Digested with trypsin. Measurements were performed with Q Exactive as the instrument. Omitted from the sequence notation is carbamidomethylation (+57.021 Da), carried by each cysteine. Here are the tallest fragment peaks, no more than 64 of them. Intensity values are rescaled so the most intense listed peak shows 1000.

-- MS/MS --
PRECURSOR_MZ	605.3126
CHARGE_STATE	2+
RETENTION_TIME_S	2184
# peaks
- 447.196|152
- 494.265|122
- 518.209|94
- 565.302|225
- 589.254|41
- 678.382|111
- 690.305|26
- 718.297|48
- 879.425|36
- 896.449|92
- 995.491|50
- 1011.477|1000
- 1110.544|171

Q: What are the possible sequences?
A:
- VVDW(diox)LAAEFK (prob. 90%)

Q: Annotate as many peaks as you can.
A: y8 1011.477, y5 565.302, y9 1110.544, y4 494.265, y6 678.382, y7 896.449, y7-NH3 879.425

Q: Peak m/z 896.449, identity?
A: m/z 896.449 = y7; the last 7 residues (WLAAEFK), charge 1+.